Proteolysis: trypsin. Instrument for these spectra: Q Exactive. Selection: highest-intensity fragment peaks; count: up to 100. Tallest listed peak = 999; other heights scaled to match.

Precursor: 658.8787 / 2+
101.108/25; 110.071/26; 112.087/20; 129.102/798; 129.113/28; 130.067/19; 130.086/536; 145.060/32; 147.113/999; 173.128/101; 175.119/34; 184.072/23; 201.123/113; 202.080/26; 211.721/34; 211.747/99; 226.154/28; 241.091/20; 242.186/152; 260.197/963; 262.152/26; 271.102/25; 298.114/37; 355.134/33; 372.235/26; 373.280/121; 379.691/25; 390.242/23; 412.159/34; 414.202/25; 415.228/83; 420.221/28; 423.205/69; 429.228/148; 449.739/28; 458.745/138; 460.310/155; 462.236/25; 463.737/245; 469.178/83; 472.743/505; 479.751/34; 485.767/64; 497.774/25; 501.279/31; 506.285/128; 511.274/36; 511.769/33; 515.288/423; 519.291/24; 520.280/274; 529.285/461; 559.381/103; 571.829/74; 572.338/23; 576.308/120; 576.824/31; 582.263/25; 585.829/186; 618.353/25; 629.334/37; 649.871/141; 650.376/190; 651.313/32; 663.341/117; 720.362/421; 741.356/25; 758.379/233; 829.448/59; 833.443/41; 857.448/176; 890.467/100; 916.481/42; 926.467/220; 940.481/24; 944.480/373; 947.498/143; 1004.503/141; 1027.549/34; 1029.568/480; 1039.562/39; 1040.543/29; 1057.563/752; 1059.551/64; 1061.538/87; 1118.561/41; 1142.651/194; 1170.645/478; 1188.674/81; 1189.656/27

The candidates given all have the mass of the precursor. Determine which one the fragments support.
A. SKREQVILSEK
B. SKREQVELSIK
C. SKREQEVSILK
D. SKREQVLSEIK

C, peptide SKREQEVSILK.

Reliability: 99%
Assignments: y1 +K 147.113, y2 +L 260.197, y3 +I 373.280, y4 +S 460.310, y5 +V 559.381, b3 +SKR 372.235, b4 +E 501.279, b5 +Q 629.334, b6 +E 758.379, b6²⁺ 379.691, b7 +V 857.448, b7²⁺ 429.228, b8 +S 944.480, b8²⁺ 472.743, b9 +I 1057.563, b9²⁺ 529.285, b10 +L 1170.645, b10²⁺ 585.829, y1-H2O 129.102, y1-NH3 130.086, y2-H2O 242.186, b6-NH3 741.356, b7-H2O²⁺ 420.221, b8-H2O 926.467, b8-H2O²⁺ 463.737, b9-H2O 1039.562, b9-NH3 1040.543, b9-H2O²⁺ 520.280, b10-H2O²⁺ 576.824, a7 829.448, a8 916.481, a9 1029.568, a10 1142.651, p-H2O²⁺ 649.871, int. SI-CO 173.128, int. SI 201.123, imm. K 101.108, imm. R-NH3 112.087, imm. R 129.113, p-H2O²⁺ iso1 650.376